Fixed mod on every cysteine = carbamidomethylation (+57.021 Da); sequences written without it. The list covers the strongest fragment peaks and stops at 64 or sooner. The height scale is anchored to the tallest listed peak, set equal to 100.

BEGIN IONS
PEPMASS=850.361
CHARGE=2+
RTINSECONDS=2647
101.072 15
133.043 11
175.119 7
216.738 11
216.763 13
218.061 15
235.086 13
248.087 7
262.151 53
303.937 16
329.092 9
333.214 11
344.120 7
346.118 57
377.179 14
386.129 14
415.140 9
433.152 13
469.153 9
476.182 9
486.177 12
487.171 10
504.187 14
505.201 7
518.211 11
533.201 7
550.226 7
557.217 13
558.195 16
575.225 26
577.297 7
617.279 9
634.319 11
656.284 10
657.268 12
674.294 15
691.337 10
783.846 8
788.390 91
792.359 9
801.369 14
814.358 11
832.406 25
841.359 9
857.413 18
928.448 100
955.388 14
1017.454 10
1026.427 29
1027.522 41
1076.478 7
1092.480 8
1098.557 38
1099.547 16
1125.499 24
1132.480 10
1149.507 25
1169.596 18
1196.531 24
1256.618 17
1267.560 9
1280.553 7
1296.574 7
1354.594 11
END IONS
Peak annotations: y10-98 = 928.448 | y8 = 788.390 | b3 = 346.118 | y2 = 262.151 | y11-98 = 1027.522 | y12-98 = 1098.557 | y10 = 1026.427 | b6 = 575.225 | y11 = 1125.499 | y12 = 1196.531 | y9-98 = 857.413 | y13-98 = 1169.596 | y14-98 = 1256.618 | b6-17 = 558.195 | b7 = 674.294 | imm Q = 101.072 | b2 = 218.061 | y9 = 955.388 | prec-98(2+) = 801.369 | b5 = 504.187 | y3 = 377.179 | b4 = 433.152 | b6-18 = 557.217 | b5-18 = 486.177 | b7-17 = 657.268 | y6 = 634.319 | y14 = 1354.594 | a1 = 133.043 | b9-98 = 814.358 | y7 = 691.337 | b7-18 = 656.284 | b3-17 = 329.092 | b4-18 = 415.140 | prec-18(2+) = 841.359 | y13 = 1267.560 | y1 = 175.119 | y5 = 577.297 | y10-17(2+) = 505.201
Putative IDs:
1) CGQSAAVAS[Phospho]PGGSIDSR (prob. 99%)
Elemental formula: C63H107N22O29PS
Explained intensity: 74%
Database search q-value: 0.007
Protein match: Filamin-A (Flna, Q8BTM8)
Location: 8-24
Order not shown by the fragments: C1-G2, S13-I14

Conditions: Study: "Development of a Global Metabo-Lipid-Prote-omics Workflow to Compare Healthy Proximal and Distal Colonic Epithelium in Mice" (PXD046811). In terms of species, the sample is from Mus musculus. Proteins were cut into peptides with trypsin. Which instrument and fragmentation? Q Exactive HF-X and HCD.